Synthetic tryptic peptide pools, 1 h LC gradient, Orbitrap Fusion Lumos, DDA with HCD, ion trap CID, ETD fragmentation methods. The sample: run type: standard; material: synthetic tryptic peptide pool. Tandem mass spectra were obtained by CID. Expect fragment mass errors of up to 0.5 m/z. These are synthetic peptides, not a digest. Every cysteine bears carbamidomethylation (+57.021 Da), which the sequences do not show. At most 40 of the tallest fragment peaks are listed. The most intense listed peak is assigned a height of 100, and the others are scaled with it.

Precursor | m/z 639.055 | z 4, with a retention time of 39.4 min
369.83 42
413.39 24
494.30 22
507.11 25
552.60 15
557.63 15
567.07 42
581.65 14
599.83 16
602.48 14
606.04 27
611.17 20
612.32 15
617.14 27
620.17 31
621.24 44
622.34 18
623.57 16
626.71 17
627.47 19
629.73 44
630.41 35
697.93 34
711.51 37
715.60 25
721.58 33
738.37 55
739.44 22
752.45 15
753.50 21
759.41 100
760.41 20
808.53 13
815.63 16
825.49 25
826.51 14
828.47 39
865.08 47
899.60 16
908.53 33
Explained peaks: y4 at 494.30; y6 +PF at 738.37; y6 2+ at 369.83; y7 +S at 825.49; y7 2+ at 413.39; y10 2+ +PPL at 567.07; y11 2+ +A at 602.48; y16 3+ at 617.14; y18 3+ +NQ at 697.93; y19 3+ +A at 721.58; b12 2+ at 711.51; b14 2+ +PP at 808.53; b15 2+ +L at 865.08; b16 2+ +S at 908.53; b16-H2O 2+ at 899.60; y6 13C at 739.44; y7 13C at 826.51
Candidate sequences:
* YDLANQDHM(ox)MDAPPLSPFPHIK, probability 0.65
* YDLANQDHMM(ox)DAPPLSPFPHIK, probability 0.30
Observed mass: 2552.191 Da